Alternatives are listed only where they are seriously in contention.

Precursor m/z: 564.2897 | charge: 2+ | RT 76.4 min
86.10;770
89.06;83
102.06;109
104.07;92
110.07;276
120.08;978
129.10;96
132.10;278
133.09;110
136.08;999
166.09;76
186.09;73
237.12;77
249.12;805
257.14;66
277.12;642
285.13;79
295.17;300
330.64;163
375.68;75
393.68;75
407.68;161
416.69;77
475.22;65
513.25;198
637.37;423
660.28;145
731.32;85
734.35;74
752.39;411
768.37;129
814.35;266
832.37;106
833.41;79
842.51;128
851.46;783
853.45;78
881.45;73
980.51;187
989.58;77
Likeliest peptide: FEVDSRVYL
Confidence: confident
PTMs: none
Monoisotopic mass: 1126.5659 Da
Error: -0.9 ppm
Share of listed intensity explained: 70%
Cleavages seen: 7 of 8
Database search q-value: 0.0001
Residues the ladder does not order: S5-R6
Fragment assignments:
86.10;770 [L/I immonium]
89.06;83 [unassigned]
102.06;109 [E immonium]
104.07;92 [unassigned]
110.07;276 [unassigned]
120.08;978 [F immonium]
129.10;96 [unassigned]
132.10;278 [y1]
133.09;110 [unassigned]
136.08;999 [Y immonium]
166.09;76 [unassigned]
186.09;73 [unassigned]
237.12;77 [unassigned]
249.12;805 [a2]
257.14;66 [unassigned]
277.12;642 [b2]
285.13;79 [unassigned]
295.17;300 [y2]
330.64;163 [unassigned]
375.68;75 [unassigned]
393.68;75 [unassigned]
407.68;161 [unassigned]
416.69;77 [unassigned]
475.22;65 [unassigned]
513.25;198 [unassigned]
637.37;423 [y5]
660.28;145 [unassigned]
731.32;85 [unassigned]
734.35;74 [b6]
752.39;411 [y6]
768.37;129 [unassigned]
814.35;266 [unassigned]
832.37;106 [unassigned]
833.41;79 [b7]
842.51;128 [unassigned]
851.46;783 [y7]
853.45;78 [unassigned]
881.45;73 [unassigned]
980.51;187 [y8]
989.58;77 [unassigned]

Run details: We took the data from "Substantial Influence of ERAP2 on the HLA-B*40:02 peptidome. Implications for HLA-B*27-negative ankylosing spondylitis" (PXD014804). The sample was obtained from Homo sapiens. Recorded for this sample: strain: HMy2.C1R transfected with HLA-B*40:02; material: B lymphoblastoid cells; extract: HLA class I-bound peptides (W6/32 immunoaffinity, acid elution). Enzyme field: none; sample not digested. The measurements used Q Exactive as the mass spectrometer and HCD for fragmentation.